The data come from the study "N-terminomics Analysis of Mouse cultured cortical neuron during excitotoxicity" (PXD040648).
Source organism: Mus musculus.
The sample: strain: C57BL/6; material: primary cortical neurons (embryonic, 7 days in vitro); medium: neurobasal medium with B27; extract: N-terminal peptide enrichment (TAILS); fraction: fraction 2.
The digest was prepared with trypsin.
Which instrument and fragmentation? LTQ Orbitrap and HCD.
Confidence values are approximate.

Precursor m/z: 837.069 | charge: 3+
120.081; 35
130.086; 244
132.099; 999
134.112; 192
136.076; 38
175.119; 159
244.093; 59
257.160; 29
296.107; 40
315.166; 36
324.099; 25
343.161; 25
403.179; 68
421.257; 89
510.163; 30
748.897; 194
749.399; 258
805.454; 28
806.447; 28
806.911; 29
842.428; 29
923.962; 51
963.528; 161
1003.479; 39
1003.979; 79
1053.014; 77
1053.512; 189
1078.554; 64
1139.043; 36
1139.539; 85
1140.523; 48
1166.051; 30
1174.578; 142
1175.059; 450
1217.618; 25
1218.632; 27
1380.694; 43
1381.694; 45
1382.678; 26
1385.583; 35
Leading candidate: [+32.0564]-EAGDVC[+57.0215]YADVYRDGTGVVEFVR - 40%
Precursor neutral mass: 2508.185 Da
Fragment matches:
y1: 175.119
y3: 421.257
y7: 805.454
y9: 963.528
y10: 1078.554
y13²⁺: 748.897
y17²⁺: 1003.479
y18²⁺: 1053.014
y20²⁺: 1139.043
y2-NH3: 257.160
y12-NH3: 1380.694
y21-NH3²⁺: 1166.051
a1: 134.112
int. AGD: 244.093
int. GTGV: 315.166
int. AGDV: 343.161
int. C[+57.0215]YAD: 510.163
imm(F): 120.081
imm(Y): 136.076
y13²⁺ iso1: 749.399
y17²⁺ iso1: 1003.979
y18²⁺ iso1: 1053.512
y20²⁺ iso1: 1139.539
y12-NH3 iso1: 1381.694